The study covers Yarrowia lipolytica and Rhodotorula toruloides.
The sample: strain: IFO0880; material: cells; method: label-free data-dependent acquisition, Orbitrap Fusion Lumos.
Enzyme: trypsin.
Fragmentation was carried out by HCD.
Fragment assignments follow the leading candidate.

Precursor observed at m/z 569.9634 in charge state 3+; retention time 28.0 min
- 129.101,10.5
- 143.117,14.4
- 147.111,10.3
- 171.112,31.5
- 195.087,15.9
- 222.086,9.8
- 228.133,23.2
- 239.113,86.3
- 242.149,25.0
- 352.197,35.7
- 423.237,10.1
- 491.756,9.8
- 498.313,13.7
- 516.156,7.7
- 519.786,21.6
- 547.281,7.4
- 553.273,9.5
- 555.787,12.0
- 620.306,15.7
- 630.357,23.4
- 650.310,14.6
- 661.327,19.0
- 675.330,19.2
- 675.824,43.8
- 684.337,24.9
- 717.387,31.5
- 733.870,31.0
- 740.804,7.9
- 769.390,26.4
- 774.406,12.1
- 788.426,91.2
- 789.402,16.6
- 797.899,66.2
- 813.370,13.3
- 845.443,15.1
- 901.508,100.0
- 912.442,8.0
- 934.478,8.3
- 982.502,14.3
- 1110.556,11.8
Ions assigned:
  129.101 y1-H2O+
  143.117 a2+
  147.111 y1+
  171.112 b2+
  228.133 internal VQ
  242.149 b3+
  491.756 y9++
  547.281 y5+
  555.787 y11++
  620.306 y12++
  661.327 y6+
  675.330 y13-H2O++
  675.824 y13-NH3++
  684.337 y13++
  733.870 y14++
  769.390 y15++
  774.406 y7+
  797.899 y16++
  845.443 y8+
  934.478 b10+
  982.502 y9+
  1110.556 y11+
Candidate: LGAVQEGAHAINGSQQK
Assignment confidence: secure
PTMs: none; Chemical formula: C71H118N24O25; Error: -1.0 ppm; Bond coverage: 12 of 16; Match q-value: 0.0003; From protein: Proteophosphoglycan ppg4 (FGENESH: predicted gene_17.181, A0A0K3CRV9); Residues: 221-237; Protein's organism: Rhodotorula toruloides; Neutral mass: 1706.868 Da; Residues the ladder does not order: G7-A8, G13-Q16